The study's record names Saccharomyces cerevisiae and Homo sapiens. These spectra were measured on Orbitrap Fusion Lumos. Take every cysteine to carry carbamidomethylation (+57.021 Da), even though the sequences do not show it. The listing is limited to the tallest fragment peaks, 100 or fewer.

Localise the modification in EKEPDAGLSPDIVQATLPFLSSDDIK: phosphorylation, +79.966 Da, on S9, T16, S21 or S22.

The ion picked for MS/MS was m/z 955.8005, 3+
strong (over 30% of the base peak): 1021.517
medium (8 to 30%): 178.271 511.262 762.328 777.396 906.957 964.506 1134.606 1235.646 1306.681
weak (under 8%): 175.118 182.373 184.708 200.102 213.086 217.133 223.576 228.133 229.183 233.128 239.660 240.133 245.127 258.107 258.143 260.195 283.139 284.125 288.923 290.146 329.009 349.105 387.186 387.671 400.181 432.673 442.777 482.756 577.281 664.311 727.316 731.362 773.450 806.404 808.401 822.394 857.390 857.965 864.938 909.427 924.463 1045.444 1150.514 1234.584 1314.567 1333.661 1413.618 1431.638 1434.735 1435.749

Localized to S9: EKEPDAGLS[Phospho]PDIVQATLPFLSSDDIK. S9 fits y11 at 1235.646, y12 at 1306.681 and b13 at 1431.638; the alternative, T16, fails to. Fits S9, not S21: y9 at 1021.517, y10 at 1134.606 and y11 at 1235.646. Fits S9, not S22: y9 at 1021.517, y10 at 1134.606 and y11 at 1235.646.

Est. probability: 99%
Peak labels:
  1021.517 y9
  964.506 y18-H3PO4++
  1134.606 y10
  1235.646 y11
  777.396 y7
  1306.681 y12
  511.262 y9++
  1431.638 b13
  664.311 y6
  857.390 b16-H2O++
  731.362 b14-H3PO4++
  577.281 y5
  240.133 b2-H2O
  228.133 int(VQ)
  1234.584 b12-H3PO4
  909.427 b9-H3PO4
  924.463 y8
  200.102 int(QA)
  1314.567 b12-H2O
  1435.749 y13 isotope
  822.394 b8-H2O
  727.316 b7
  213.086 int(PD)
  387.186 b3
  1413.618 b13-H2O
  1434.735 y13
  245.127 int(PF)
  1333.661 b13-H3PO4
  284.125 int(PDA)
  217.133 int(PF-CO)
  260.195 y2
  258.143 b2